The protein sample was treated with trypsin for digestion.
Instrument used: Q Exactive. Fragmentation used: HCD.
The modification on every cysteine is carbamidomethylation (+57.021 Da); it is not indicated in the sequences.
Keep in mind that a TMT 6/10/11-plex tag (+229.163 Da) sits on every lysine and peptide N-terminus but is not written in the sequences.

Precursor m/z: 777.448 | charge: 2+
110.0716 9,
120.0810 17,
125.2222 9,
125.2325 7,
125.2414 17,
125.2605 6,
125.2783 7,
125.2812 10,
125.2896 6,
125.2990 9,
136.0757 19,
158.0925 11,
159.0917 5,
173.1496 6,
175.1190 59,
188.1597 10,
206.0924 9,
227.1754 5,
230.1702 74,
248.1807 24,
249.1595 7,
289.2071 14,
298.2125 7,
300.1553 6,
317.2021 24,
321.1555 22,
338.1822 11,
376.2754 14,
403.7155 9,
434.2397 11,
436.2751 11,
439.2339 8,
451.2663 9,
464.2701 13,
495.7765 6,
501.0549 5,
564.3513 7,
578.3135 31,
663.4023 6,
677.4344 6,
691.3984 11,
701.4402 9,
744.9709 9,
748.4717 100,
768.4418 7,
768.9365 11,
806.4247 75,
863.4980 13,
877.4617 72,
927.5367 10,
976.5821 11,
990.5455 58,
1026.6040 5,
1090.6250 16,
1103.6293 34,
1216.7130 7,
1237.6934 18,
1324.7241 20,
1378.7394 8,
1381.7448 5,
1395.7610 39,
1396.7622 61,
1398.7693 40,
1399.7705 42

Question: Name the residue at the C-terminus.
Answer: It is arginine (R).

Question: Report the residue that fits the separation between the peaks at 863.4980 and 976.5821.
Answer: Between the peaks lies a gap of 113.0841, matching leucine or isoleucine (L/I), for which the residue mass is 113.0841.

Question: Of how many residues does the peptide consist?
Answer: Its length is 11 residues.

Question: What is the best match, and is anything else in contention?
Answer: SFNLDALLLYR, almost certain, 99%

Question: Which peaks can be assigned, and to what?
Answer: 120.0810 [F immonium]; 136.0757 [Y immonium]; 158.0925 [y1-NH3]; 175.1190 [y1]; 227.1754 [int(LL)]; 230.1702 [tag ion]; 289.2071 [a1]; 298.2125 [int(ALL)]; 300.1553 [int(LDA)]; 317.2021 [b1]; 321.1555 [y2-NH3]; 338.1822 [y2]; 434.2397 [y3-NH3]; 436.2751 [a2]; 451.2663 [y3]; 464.2701 [b2]; 564.3513 [y4]; 578.3135 [b3]; 663.4023 [a4]; 677.4344 [y5]; 691.3984 [b4]; 748.4717 [y6]; 768.4418 [precursor-H2O 2+]; 768.9365 [precursor-NH3 2+]; 806.4247 [b5]; 863.4980 [y7]; 877.4617 [b6]; 976.5821 [y8]; 990.5455 [b7]; 1090.6250 [y9]; 1103.6293 [b8]; 1216.7130 [b9]; 1237.6934 [y10]

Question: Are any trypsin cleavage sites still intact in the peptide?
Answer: No site was missed.